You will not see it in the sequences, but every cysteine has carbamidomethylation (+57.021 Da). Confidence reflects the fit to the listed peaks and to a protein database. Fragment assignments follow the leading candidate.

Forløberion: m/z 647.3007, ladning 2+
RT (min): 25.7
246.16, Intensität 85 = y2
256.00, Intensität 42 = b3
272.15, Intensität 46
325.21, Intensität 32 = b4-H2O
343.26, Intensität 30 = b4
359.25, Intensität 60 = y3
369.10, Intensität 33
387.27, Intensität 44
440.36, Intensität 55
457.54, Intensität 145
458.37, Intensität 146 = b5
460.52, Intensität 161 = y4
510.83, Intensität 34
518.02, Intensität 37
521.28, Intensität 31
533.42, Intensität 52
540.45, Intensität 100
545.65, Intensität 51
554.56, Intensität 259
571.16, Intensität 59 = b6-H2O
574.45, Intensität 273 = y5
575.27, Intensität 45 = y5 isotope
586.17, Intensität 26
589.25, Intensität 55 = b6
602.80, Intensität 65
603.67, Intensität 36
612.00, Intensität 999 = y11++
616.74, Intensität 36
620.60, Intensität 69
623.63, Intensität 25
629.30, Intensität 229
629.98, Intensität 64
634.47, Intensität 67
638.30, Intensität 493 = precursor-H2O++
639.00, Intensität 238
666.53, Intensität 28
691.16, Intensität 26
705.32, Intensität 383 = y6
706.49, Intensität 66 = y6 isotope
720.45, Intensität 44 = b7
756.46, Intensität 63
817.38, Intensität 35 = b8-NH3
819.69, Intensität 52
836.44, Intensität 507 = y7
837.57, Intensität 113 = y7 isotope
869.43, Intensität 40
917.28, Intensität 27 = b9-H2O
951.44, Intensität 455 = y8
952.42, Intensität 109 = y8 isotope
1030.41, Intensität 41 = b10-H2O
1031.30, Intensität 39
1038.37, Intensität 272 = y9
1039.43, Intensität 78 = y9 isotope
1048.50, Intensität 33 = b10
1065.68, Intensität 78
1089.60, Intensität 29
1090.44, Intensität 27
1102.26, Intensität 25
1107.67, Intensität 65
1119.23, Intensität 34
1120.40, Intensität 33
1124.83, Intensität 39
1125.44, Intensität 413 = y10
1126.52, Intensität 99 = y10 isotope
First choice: APSSDMMNTLAR
Posterior probability: 99%
Modified residues: none | Theoretical neutral mass: 1292.5853 Da | Precursor mass error: +1.2 ppm | Matched intensity: 69% | Bonds covered: 10 of 11 | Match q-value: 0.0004 | Precursor neutral mass: 1292.587 Da | Residues the ladder does not order: A11-R12

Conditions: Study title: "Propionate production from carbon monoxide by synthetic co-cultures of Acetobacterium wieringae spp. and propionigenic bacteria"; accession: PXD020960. Organisms in this study: Acetobacterium wieringae and Anaerotignum neopropionicum DSM 3847. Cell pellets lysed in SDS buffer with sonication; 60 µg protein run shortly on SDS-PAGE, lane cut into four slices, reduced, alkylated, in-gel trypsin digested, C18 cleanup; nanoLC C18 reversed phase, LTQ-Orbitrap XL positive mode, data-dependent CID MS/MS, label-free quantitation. Recorded for this sample: strain: Acetobacterium wieringae strain JM + Anaerotignum neopropionicum DSM 3847; material: cell pellet; treatment: carbon monoxide with 20 mM acetate; medium: basal medium with 1 mM formate, 0.1 g/L yeast extract, 20 mM acetate, CO/N2/CO2 (50:30:20) headspace; time: day 15; extract: SDS lysate, in-gel trypsin digest; fraction: gel slice 2. Protease: trypsin. These are CID spectra. Fragment tolerance: 0.5 m/z.